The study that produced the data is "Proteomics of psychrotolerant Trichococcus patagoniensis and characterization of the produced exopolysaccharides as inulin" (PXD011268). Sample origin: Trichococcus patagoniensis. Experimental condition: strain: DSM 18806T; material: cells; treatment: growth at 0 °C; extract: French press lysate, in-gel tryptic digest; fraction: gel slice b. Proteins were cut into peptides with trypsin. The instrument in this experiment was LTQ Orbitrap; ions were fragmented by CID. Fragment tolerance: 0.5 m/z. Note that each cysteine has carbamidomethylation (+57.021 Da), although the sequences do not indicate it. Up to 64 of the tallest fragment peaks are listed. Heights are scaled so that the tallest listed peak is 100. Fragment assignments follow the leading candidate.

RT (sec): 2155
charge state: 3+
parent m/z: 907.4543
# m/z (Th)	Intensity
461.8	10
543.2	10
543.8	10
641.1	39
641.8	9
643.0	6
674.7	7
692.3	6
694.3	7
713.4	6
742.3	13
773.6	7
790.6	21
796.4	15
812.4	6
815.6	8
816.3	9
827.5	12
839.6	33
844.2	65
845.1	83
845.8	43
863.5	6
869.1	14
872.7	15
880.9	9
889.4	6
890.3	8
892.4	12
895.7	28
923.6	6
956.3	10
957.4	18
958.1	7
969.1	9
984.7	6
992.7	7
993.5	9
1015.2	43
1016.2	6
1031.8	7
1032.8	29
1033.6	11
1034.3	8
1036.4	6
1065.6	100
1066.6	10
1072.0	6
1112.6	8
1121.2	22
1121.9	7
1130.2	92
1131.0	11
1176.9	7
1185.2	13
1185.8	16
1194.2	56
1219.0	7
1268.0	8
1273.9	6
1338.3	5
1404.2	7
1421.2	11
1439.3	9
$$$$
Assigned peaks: 461.8: y11^3 | 742.3: y12^2 +T | 816.3: y13^2 +M[Oxidation] | 844.2: y14^2 +G | 957.4: y16^2 +II | 1015.2: y17^2 +D | 1065.6: y18^2 +T | 1130.2: y19^2 +E | 1194.2: y20^2 +Q | 796.4: y20^3 | 1268.0: y21^2 +F | 845.8: y21^3 | 692.3: b6 | 1033.6: b9 +DII | 1273.9: b22^2 | 1121.2: y19-H2O^2 | 1185.2: y20-H2O^2 | 869.1: b16^2 or y22^3
Putative peptide: DAFQETDIIGM[Oxidation]TTPVTKYNYQIR, confident, 99%
Mods: oxidation on M11; Matched intensity: 49%; Bonds covered: 11 of 22; Species: Trichococcus patagoniensis; Neutral mass: 2719.341 Da